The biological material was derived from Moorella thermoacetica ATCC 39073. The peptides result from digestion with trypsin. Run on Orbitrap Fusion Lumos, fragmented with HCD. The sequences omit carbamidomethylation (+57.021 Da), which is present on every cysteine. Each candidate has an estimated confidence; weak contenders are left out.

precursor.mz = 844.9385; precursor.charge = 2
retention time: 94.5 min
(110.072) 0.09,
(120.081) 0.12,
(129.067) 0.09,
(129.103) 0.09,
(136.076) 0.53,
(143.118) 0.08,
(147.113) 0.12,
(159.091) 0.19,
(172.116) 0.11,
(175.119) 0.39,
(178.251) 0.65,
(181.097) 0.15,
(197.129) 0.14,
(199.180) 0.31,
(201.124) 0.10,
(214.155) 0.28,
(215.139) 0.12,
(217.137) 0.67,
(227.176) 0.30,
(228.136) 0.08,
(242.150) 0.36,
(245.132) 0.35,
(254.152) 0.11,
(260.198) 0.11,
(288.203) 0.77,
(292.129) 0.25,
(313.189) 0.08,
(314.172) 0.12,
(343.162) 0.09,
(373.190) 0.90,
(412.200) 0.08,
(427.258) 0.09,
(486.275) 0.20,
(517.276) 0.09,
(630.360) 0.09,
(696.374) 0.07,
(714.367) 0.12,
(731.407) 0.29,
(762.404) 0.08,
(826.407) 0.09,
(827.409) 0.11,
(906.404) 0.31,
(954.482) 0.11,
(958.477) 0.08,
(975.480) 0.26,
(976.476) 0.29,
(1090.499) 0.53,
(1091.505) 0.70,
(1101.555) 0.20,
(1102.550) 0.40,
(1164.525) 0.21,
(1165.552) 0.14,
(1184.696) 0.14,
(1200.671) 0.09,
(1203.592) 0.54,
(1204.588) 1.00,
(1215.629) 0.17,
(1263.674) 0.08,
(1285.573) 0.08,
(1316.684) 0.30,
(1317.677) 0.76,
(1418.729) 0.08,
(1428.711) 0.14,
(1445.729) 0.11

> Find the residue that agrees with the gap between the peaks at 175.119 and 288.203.
Delta = 113.084; match: leucine or isoleucine (L/I) (residue mass 113.084).

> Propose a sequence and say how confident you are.
1. MLQIIDEDTLNDLR 90%

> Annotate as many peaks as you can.
y1 175.119, a2 217.137, b2 245.132, y2 288.203, int(LND) 343.162, b3 373.190, b4 486.275, y4 517.276, y5 630.360, b6-H2O 696.374, y6 731.407, b7-NH3 826.407, y8 975.480, y8 13C 976.476, y9 1090.499, y9 13C 1091.505, y10 1203.592, y11 1316.684

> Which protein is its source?
Uncharacterized protein (Moth_0317, Q2RLN8), residues 34 to 47.